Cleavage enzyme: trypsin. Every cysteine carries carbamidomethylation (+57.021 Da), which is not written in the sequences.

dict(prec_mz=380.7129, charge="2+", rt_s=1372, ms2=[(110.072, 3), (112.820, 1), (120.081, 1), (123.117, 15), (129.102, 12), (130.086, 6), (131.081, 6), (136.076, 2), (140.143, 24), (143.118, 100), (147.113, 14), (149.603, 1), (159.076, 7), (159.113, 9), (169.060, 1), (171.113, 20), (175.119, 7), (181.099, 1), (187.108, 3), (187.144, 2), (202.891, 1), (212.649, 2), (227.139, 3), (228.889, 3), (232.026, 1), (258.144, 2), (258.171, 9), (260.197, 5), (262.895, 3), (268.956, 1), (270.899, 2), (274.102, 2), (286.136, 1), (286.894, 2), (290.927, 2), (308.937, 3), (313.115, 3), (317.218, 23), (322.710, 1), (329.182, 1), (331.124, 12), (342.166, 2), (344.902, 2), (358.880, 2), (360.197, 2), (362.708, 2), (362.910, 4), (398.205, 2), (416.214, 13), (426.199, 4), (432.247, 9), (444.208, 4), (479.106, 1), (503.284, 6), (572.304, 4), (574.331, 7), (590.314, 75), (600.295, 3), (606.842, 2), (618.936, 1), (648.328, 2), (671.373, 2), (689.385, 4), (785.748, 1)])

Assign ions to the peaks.
147.11 → y1
260.20 → y2
317.22 → y3
432.25 → y4
503.28 → y5
590.31 → y6
689.39 → y7
171.11 → b2
258.14 → b3
329.18 → b4
444.21 → b5
129.10 → y1-H2O
130.09 → y1-NH3
572.30 → y6-H2O
671.37 → y7-H2O
426.20 → b5-H2O
143.12 → a2
416.21 → a5
131.08 → internal-SA-CO
159.08 → internal-SA
159.11 → internal-VS-CO
187.11 → internal-VS
274.10 → internal-SAD
331.12 → internal-SADG

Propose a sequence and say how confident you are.
- AVSADGLK 99%